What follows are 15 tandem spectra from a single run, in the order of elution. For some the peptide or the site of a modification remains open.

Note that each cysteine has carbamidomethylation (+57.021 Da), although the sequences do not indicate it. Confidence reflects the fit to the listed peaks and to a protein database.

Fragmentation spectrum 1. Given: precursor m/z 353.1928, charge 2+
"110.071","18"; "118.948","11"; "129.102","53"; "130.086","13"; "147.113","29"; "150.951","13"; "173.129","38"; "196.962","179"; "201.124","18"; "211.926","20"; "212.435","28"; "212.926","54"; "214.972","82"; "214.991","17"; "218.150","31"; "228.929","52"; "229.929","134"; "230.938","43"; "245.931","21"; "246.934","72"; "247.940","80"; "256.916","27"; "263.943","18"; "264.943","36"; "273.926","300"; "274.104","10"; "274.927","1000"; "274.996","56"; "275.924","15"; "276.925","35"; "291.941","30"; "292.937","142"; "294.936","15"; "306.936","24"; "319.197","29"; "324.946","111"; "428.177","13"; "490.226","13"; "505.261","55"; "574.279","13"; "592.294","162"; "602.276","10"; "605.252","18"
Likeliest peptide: LSGETAK
How sure: probable, 85%
Elemental formula: C29H52N8O12
Labelled peaks:
* 147.113 = y1
* 218.150 = y2
* 319.197 = y3
* 505.261 = y5
* 592.294 = y6
* 201.124 = b2
* 129.102 = y1-H2O
* 130.086 = y1-NH3
* 574.279 = y6-H2O
* 173.129 = a2

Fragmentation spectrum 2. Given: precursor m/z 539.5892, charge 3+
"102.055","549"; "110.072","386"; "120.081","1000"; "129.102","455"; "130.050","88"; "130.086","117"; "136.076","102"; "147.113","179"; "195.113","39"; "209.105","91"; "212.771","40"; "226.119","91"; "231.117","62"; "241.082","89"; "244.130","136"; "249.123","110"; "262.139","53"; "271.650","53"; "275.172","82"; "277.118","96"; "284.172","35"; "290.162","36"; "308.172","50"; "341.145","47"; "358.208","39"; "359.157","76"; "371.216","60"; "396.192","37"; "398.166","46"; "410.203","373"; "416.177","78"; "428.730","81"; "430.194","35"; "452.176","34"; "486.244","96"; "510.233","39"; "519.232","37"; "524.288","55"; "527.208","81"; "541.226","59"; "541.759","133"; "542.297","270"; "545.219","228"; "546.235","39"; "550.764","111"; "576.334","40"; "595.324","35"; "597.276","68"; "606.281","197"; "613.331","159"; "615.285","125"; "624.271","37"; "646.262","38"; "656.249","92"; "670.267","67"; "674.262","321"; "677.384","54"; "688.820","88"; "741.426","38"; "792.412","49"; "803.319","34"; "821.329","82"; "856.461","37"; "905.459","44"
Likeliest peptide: HAVSN(+0.98)NNSDTSQTLK
How sure: favoured, 75%
Lower-ranked matches: HAVSNN(+0.98)NSDTSQTLK [outside chance, 10%]
Labelled peaks (first sequence):
* 147.113 = y1
* 576.334 = y5
* 677.384 = y6
* 792.412 = y7
* 209.105 = b2
* 308.172 = b3
* 510.233 = b5
* 624.271 = b6
* 129.102 = y1-H2O
* 130.086 = y1-NH3
* 290.162 = b3-H2O
* 110.072 = imm. H

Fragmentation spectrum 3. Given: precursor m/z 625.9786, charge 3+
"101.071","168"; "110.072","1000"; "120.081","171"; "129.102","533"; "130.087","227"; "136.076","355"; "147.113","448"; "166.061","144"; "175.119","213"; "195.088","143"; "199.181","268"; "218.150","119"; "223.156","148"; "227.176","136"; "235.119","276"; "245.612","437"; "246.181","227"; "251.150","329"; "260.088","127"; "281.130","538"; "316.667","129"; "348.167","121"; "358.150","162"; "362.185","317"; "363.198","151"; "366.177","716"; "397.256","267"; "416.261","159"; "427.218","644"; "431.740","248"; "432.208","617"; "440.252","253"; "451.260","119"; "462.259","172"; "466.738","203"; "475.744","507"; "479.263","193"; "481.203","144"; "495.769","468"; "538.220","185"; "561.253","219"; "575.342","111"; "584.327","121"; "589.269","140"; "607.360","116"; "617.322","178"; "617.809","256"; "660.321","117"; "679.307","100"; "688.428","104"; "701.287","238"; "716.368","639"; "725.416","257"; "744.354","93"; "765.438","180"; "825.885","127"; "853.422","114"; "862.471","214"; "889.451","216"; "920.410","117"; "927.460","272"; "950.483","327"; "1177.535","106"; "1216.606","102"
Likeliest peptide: HSHQAVN(+0.98)GSGPDLITDVK
How sure: probable, 95%
Elemental formula: C79H126N24O29
Labelled peaks:
* 147.113 = y1
* 246.181 = y2
* 462.259 = y4
* 575.342 = y5
* 688.428 = y6
* 479.263 = y9++
* 1216.606 = y12
* 245.612 = b4++
* 561.253 = b5
* 281.130 = b5++
* 660.321 = b6
* 129.102 = y1-H2O
* 130.087 = y1-NH3
* 260.088 = int. N(+0.98)GS
* 101.071 = imm. Q
* 110.072 = imm. H

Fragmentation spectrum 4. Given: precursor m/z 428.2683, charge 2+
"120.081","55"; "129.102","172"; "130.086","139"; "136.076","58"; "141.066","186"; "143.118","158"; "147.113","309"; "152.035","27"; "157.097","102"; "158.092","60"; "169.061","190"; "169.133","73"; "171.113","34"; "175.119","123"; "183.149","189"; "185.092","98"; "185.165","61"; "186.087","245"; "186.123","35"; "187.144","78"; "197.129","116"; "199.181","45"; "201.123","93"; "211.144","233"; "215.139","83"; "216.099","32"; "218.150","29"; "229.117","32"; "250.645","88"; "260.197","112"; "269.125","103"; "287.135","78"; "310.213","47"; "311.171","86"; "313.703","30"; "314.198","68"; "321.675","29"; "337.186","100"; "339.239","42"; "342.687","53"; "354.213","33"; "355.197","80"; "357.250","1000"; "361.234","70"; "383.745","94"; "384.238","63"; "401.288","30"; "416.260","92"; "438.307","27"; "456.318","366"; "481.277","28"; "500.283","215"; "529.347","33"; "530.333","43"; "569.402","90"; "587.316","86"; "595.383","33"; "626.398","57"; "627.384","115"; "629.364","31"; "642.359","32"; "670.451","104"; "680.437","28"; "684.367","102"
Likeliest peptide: ANTIVPLK
How sure: secure, 99%
Elemental formula: C39H70N10O11
Labelled peaks:
* 147.113 = y1
* 260.197 = y2
* 357.250 = y3
* 456.318 = y4
* 569.402 = y5
* 670.451 = y6
* 186.087 = b2
* 287.135 = b3
* 129.102 = y1-H2O
* 130.086 = y1-NH3
* 339.239 = y3-H2O
* 438.307 = y4-H2O
* 383.745 = y7-H2O++
* 384.238 = y7-NH3++
* 169.061 = b2-NH3
* 269.125 = b3-H2O
* 481.277 = b5-H2O
* 158.092 = a2
* 169.133 = int. VP-CO
* 183.149 = int. PL-CO
* 187.144 = int. TI-CO
* 197.129 = int. VP
* 211.144 = int. PL
* 215.139 = int. TI
* 216.099 = int. NT
* 310.213 = int. IVP

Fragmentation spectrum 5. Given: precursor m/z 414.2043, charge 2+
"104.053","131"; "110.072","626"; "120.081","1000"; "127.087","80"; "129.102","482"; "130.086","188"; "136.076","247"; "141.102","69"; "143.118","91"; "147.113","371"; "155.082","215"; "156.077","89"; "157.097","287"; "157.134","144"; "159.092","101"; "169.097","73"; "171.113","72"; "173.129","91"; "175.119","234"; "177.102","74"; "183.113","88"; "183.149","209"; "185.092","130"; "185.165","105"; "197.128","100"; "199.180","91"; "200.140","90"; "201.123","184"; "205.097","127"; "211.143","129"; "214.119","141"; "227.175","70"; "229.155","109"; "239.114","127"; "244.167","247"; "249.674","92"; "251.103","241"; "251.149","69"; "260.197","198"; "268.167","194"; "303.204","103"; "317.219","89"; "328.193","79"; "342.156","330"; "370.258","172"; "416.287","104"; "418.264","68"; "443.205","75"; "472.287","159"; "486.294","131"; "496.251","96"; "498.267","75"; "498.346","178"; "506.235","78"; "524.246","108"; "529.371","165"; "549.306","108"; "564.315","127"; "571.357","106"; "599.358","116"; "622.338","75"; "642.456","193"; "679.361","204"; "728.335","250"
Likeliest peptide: VGDLTHW
How sure: favoured, 80%
Labelled peaks:
* 205.097 = y1
* 342.156 = y2
* 443.205 = y3
* 728.335 = y6
* 157.097 = b2
* 129.102 = a2
* 110.072 = imm. H
* 159.092 = imm. W

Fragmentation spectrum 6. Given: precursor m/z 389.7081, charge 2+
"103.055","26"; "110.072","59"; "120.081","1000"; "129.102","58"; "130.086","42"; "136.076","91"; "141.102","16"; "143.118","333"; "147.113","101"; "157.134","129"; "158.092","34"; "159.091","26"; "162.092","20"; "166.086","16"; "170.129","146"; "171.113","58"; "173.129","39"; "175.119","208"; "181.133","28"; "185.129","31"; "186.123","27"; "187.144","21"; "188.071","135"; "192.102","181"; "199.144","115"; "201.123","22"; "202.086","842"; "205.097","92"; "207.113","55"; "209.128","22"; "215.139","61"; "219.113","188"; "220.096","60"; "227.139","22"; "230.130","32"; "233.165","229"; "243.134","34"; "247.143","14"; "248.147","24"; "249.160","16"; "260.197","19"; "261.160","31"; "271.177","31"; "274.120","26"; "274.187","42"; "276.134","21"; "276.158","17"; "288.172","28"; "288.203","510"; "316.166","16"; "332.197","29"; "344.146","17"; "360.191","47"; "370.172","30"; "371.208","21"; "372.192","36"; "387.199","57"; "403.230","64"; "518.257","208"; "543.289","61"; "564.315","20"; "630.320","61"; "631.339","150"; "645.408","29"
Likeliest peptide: FLGEANK
How sure: uncertain, 45%
Labelled peaks:
* 147.113 = y1
* 332.197 = y3
* 631.339 = y6
* 261.160 = b2
* 518.257 = b5
* 129.102 = y1-H2O
* 130.086 = y1-NH3
* 233.165 = a2
* 120.081 = imm. F

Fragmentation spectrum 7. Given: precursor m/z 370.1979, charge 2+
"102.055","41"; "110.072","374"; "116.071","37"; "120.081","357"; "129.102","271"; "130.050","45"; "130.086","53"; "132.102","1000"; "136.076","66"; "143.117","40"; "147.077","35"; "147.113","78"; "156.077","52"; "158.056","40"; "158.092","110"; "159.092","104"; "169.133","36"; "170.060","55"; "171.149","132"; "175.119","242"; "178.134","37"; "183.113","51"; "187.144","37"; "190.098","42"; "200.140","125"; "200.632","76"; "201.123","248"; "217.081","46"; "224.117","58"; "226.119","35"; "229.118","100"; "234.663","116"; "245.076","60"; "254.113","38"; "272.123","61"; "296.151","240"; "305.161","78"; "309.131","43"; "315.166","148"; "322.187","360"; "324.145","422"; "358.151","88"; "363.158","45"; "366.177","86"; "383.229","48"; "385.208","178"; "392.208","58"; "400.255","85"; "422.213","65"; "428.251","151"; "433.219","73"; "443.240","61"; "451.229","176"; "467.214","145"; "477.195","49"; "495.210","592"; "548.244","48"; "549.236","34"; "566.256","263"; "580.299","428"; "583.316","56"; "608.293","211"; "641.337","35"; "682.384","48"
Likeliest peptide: HWGGGIL
How sure: favoured, 65%
Labelled peaks:
* 132.102 = y1
* 324.145 = b2
* 495.210 = b5
* 608.293 = b6
* 363.158 = b3-H2O
* 477.195 = b5-H2O
* 296.151 = a2
* 467.214 = a5
* 580.299 = a6
* 358.151 = int. WGGG
* 110.072 = imm. H
* 159.092 = imm. W

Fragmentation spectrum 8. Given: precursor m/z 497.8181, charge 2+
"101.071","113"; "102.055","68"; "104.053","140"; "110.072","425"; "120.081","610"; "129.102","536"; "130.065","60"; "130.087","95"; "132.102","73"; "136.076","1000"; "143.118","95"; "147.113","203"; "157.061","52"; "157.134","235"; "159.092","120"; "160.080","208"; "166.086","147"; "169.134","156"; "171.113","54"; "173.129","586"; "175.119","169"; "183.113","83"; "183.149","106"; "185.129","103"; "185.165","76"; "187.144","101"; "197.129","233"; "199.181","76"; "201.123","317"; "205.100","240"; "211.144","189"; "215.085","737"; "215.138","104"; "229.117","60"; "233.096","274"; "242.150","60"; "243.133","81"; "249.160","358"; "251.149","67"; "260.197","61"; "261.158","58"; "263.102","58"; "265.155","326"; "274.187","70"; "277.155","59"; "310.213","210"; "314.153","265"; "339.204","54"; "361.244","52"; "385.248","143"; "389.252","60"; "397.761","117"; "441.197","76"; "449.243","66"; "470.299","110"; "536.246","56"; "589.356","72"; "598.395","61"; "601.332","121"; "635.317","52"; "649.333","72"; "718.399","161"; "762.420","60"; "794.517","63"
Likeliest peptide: TVPVKPLQL
How sure: uncertain, 60%
Labelled peaks:
* 132.102 = y1
* 470.299 = y4
* 598.395 = y5
* 794.517 = y7
* 397.761 = y7++
* 201.123 = b2
* 242.150 = y2-H2O
* 243.133 = y2-NH3
* 389.252 = y7-NH3++
* 183.113 = b2-H2O
* 173.129 = a2
* 101.071 = imm. Q

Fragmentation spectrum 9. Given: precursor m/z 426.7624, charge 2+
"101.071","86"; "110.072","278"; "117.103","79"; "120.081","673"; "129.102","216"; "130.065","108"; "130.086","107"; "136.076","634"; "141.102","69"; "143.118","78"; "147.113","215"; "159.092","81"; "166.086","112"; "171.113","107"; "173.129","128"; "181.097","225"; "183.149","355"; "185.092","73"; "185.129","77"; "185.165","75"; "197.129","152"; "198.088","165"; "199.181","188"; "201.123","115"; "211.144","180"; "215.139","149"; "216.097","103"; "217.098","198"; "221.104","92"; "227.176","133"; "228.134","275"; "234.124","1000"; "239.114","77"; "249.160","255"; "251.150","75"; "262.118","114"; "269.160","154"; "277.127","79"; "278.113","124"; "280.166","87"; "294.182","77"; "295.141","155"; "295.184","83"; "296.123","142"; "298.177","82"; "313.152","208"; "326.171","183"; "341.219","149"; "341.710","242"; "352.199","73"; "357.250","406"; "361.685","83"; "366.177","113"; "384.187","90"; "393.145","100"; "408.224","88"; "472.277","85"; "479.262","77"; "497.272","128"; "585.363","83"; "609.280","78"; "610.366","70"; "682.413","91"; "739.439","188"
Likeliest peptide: LGPLDPLK
How sure: secure, 99%
Elemental formula: C40H69N9O11
Labelled peaks:
* 147.113 = y1
* 357.250 = y3
* 472.277 = y4
* 585.363 = y5
* 682.413 = y6
* 341.710 = y6++
* 739.439 = y7
* 171.113 = b2
* 129.102 = y1-H2O
* 130.086 = y1-NH3
* 143.118 = a2

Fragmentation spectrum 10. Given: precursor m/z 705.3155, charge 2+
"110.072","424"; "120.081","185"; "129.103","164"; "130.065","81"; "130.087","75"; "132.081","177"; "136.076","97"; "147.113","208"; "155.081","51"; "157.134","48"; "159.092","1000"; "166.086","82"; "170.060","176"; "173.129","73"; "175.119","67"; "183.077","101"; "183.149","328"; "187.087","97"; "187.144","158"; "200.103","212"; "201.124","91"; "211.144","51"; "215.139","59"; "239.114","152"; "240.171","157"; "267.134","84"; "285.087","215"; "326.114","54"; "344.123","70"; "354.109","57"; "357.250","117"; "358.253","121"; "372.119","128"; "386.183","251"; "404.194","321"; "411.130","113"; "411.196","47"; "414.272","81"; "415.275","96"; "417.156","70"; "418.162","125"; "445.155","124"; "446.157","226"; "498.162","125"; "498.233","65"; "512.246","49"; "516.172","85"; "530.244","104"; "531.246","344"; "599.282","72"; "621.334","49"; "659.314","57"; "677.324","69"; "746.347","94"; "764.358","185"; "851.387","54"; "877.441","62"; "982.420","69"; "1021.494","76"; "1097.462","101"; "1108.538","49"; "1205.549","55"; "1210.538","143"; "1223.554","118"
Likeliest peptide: AQLDMDDEIGFR
How sure: favoured, 80%
Labelled peaks:
* 175.119 = y1
* 621.334 = y5
* 851.387 = y7
* 982.420 = y8
* 1097.462 = y9
* 1210.538 = y10
* 200.103 = b2
* 183.077 = b2-NH3
* 120.081 = imm. F

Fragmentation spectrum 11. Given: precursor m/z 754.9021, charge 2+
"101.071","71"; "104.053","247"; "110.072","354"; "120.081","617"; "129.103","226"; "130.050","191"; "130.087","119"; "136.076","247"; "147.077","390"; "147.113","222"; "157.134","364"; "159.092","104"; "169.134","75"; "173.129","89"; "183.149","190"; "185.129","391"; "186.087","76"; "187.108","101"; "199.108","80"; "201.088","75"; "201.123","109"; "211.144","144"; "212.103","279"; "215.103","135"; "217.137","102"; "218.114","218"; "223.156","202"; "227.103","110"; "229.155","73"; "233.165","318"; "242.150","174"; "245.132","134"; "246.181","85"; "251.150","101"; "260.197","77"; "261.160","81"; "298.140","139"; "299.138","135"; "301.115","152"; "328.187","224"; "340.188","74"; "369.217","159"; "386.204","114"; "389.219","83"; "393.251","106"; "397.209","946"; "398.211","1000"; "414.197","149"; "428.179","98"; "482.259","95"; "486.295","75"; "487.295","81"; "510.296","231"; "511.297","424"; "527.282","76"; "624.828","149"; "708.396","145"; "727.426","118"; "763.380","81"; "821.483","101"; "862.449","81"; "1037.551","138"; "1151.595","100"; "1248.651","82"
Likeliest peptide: FLPNSEISEVFVK
How sure: secure, 98%
Elemental formula: C71H109N15O21
Labelled peaks:
* 147.113 = y1
* 246.181 = y2
* 393.251 = y3
* 708.396 = y6
* 821.483 = y7
* 1037.551 = y9
* 1151.595 = y10
* 1248.651 = y11
* 624.828 = y11++
* 261.160 = b2
* 129.103 = y1-H2O
* 130.087 = y1-NH3
* 229.155 = y2-NH3
* 233.165 = a2
* 120.081 = imm. F

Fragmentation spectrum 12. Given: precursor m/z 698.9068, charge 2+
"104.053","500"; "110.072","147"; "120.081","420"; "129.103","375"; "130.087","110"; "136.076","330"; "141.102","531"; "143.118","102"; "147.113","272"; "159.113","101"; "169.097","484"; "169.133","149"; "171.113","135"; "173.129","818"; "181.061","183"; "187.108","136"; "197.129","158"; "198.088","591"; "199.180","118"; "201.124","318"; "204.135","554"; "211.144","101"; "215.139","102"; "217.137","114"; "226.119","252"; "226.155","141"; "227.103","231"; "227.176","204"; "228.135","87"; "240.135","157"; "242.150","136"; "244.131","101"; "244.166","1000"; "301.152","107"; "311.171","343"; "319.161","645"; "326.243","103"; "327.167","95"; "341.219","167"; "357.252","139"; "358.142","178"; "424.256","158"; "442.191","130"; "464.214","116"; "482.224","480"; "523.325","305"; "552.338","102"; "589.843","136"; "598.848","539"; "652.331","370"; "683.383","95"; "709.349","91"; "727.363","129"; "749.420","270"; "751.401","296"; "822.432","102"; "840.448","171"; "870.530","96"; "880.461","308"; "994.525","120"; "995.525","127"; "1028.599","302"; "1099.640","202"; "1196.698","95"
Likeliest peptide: SIPAGTDLTALLPK
How sure: secure, 99%
Elemental formula: C63H109N15O20
Labelled peaks:
* 147.113 = y1
* 244.166 = y2
* 357.252 = y3
* 870.530 = y8
* 1028.599 = y10
* 1099.640 = y11
* 1196.698 = y12
* 598.848 = y12++
* 201.124 = b2
* 129.103 = y1-H2O
* 130.087 = y1-NH3
* 226.155 = y2-H2O
* 589.843 = y12-H2O++
* 173.129 = a2
* 226.119 = int. PAG
* 327.167 = int. PAGT
* 442.191 = int. PAGTD

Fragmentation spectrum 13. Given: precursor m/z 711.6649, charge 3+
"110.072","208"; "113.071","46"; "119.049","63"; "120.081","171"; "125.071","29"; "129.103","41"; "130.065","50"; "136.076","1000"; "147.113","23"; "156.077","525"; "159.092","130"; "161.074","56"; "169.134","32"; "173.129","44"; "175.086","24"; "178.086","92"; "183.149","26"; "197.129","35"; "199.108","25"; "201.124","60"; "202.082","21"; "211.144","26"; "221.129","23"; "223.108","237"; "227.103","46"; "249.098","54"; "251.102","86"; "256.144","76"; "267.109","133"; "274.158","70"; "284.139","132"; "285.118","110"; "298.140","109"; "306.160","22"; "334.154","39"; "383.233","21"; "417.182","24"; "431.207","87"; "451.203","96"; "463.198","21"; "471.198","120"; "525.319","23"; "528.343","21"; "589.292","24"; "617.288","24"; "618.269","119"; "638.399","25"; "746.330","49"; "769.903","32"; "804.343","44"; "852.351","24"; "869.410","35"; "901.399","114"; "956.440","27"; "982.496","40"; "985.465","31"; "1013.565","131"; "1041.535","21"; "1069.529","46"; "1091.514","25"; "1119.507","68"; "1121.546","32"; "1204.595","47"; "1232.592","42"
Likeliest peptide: YSNDDTRPVALPWFWEH
How sure: secure, 99%
Elemental formula: C100H133N25O28
Labelled peaks:
* 156.077 = y1
* 285.118 = y2
* 471.198 = y3
* 618.269 = y4
* 804.343 = y5
* 901.399 = y6
* 451.203 = y6++
* 769.903 = y12++
* 985.465 = y16++
* 251.102 = b2
* 852.351 = b7
* 1119.507 = b10
* 1232.592 = b11
* 267.109 = y2-H2O
* 223.108 = a2
* 1091.514 = a10
* 1204.595 = a11
* 169.134 = int. PV-CO
* 183.149 = int. LP-CO
* 197.129 = int. PV
* 202.082 = int. SN
* 211.144 = int. LP
* 256.144 = int. PW-CO
* 284.139 = int. PW
* 306.160 = int. WF-CO
* 334.154 = int. WF
* 431.207 = int. PWF
* 463.198 = int. FWE
* 617.288 = int. PWFW
* 746.330 = int. PWFWE
* 110.072 = imm. H
* 120.081 = imm. F
* 136.076 = imm. Y
* 159.092 = imm. W

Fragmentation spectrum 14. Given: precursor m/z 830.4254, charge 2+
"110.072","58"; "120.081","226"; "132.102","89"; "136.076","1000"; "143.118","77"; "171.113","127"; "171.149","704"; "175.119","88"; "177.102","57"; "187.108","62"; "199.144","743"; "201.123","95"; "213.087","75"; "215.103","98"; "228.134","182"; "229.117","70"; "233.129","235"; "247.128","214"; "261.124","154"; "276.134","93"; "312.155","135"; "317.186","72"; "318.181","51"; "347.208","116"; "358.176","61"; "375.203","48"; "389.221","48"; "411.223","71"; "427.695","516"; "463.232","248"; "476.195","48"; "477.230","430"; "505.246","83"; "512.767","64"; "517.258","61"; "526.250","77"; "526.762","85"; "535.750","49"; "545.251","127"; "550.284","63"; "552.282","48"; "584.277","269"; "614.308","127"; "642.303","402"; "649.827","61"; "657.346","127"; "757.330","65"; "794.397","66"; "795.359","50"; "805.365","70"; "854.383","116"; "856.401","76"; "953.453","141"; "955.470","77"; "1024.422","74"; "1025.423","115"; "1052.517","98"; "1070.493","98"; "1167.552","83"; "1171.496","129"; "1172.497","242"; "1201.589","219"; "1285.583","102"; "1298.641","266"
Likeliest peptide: VVYPPYFHPDVVDL
How sure: secure, 99%
Elemental formula: C82H114N16O21
Labelled peaks:
* 132.102 = y1
* 247.128 = y2
* 657.346 = y6
* 1201.589 = y10
* 1298.641 = y11
* 649.827 = y11++
* 199.144 = b2
* 229.117 = y2-H2O
* 171.149 = a2
* 312.155 = int. PDV
* 358.176 = int. YPP
* 411.223 = int. PDVV
* 505.246 = int. PPYF
* 526.250 = int. PDVVD
* 545.251 = int. PYFH
* 642.303 = int. PPYFH
* 757.330 = int. PYFHPD
* 110.072 = imm. H
* 120.081 = imm. F
* 136.076 = imm. Y

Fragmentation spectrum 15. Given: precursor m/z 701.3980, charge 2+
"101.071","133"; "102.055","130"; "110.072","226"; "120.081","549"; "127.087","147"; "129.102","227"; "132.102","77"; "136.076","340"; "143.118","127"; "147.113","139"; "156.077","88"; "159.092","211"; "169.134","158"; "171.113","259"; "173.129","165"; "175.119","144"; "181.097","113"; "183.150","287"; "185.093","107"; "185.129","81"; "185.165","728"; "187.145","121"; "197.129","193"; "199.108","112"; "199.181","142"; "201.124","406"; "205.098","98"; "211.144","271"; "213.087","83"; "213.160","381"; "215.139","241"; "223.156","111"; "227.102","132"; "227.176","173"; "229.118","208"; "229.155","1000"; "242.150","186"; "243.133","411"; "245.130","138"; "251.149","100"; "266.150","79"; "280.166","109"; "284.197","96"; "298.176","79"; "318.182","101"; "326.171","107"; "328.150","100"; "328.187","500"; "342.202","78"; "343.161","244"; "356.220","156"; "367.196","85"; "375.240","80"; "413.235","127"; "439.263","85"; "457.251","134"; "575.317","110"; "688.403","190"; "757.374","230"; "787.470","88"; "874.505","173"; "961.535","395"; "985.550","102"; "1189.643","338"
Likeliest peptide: VIDISSVLAESIR
How sure: secure, 99%
Elemental formula: C61H108N16O21
Labelled peaks:
* 175.119 = y1
* 375.240 = y3
* 575.317 = y5
* 688.403 = y6
* 787.470 = y7
* 874.505 = y8
* 961.535 = y9
* 1189.643 = y11
* 213.160 = b2
* 328.187 = b3
* 185.165 = a2
* 284.197 = int. VLA
* 342.202 = int. IDI
* 102.055 = imm. E

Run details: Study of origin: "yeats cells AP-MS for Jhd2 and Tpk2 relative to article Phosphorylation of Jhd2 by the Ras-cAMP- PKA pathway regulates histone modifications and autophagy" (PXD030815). Organism(s): Saccharomyces cerevisiae. Yeast grown in YPD to OD600 1.0; bead-beater lysis; anti-FLAG or IgG bead pull-down of tagged bait; on-bead reduction, alkylation, trypsin digestion; C18 desalting; nanoLC (PepMap C18, 70 min gradient) on Q Exactive HF, DDA; Proteome Discoverer search with phosphosites. Conditions of this sample: material: affinity-purified protein complexes from cell lysate; medium: YPD rich medium; time: grown to OD600 1.0; extract: anti-FLAG or IgG bead affinity purification, on-bead trypsin digest. Digest: trypsin. Acquisition: HCD on Q Exactive HF.